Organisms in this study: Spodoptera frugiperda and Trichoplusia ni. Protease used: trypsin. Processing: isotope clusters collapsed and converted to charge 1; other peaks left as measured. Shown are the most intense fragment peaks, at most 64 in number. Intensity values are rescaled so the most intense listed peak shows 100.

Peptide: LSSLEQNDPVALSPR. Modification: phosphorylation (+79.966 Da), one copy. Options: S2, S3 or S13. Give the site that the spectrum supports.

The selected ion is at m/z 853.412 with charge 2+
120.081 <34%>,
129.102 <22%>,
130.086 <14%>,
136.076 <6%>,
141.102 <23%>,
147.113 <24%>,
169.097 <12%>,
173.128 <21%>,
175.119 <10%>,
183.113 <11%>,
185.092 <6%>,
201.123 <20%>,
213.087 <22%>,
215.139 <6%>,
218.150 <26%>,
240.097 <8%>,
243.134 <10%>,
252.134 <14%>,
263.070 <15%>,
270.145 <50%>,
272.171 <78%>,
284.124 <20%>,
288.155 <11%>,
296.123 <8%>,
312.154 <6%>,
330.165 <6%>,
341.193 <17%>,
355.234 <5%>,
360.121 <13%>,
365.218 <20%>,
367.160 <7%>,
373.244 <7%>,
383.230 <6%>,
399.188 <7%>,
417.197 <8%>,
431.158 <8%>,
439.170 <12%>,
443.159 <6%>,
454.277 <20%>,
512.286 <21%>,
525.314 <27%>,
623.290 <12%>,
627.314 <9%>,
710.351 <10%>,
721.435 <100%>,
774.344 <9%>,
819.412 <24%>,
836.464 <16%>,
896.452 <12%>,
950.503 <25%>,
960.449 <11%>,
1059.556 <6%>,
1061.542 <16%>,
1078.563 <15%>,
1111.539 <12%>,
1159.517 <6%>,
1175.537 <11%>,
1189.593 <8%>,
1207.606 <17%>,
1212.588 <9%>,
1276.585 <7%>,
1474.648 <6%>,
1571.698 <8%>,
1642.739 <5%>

The ions y3 at 439.170, y5 at 623.290 and y7 at 819.412 fit S13 and not S3. Ion(s) b2 at 201.123, y5 at 623.290 and y7 at 819.412: match for S13, no match for S2. It sits on S13: LSSLEQNDPVALS(+79.97)PR.

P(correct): 99%
Peak annotations: [(173.128, "a2"), (175.119, "y1"), (183.113, "b2-H2O"), (185.092, "int(DP-CO)"), (201.123, "b2"), (213.087, "int(DP)"), (215.139, "int(LE-CO)"), (243.134, "int(LE)"), (270.145, "b3-H2O"), (272.171, "y2"), (288.155, "b3"), (312.154, "int(DPV)"), (330.165, "int(SLE)"), (341.193, "y3-H3PO4"), (383.230, "b4-H2O"), (417.197, "int(SSLE)"), (439.170, "y3"), (454.277, "y4-H3PO4"), (525.314, "y5-H3PO4"), (623.290, "y5"), (721.435, "y7-H3PO4"), (819.412, "y7"), (836.464, "y8-H3PO4"), (950.503, "y9-H3PO4"), (1078.563, "y10-H3PO4"), (1159.517, "y10-NH3"), (1207.606, "y11-H3PO4")]